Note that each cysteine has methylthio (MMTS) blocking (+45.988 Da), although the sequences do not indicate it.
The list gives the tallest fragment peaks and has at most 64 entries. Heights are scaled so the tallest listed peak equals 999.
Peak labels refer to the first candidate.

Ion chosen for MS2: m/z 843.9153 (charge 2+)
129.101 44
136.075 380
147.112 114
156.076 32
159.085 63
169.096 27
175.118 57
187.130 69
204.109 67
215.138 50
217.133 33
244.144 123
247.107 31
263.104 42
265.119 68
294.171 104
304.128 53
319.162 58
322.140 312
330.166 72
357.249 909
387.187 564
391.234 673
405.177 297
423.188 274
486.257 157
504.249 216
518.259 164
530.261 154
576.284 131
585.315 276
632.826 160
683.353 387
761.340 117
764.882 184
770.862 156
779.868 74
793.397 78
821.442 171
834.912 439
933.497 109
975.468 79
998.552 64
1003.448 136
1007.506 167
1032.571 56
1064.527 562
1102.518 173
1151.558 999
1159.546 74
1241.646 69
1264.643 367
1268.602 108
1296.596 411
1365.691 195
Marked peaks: y1 = 147.112; y3 = 391.234; y5 = 585.315; y7 = 821.442; y9 = 1007.506; y10 = 1064.527; y11 = 1151.558; y11^2 = 576.284; y12 = 1264.643; y12^2 = 632.826; y13 = 1365.691; y13^2 = 683.353; y14^2 = 764.882; y15^2 = 793.397; b3 = 322.140; b4 = 423.188; b10 = 1003.448; b11 = 1102.518; b12 = 1159.546; b13 = 1296.596; b15^2 = 770.862; y1-18 = 129.101; b3-18 = 304.128; b4-18 = 405.177; b5-18 = 518.259; a13 = 1268.602; p-18^2 = 834.912; internal TL = 215.138; internal YT-18 = 247.107; internal YT = 265.119; imm(Y) = 136.075
Likeliest peptide: TGYTLSGGEHVGHPFK (99%)
Elemental formula: C76H111N21O23
Mass error: -0.1 ppm
Matched intensity: 70%
Backbone bonds with an ion: 13 of 15
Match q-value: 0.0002
Protein match: Sushi domain-containing protein (HPBE_LOCUS13571, A0A183FY74)
Species: Heligmosomoides polygyrus
Termini: one end was not made by the enzyme

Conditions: The sample was obtained from Heligmosomoides polygyrus bakeri. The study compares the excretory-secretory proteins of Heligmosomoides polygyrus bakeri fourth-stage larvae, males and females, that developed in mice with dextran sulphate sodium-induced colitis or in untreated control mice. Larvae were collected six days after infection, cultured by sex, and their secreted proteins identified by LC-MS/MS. Conditions of this sample: material: excretory-secretory products; time: L4 stage (6 days post infection). Digestion: trypsin. Measurements were performed with LTQ Orbitrap Elite as the instrument.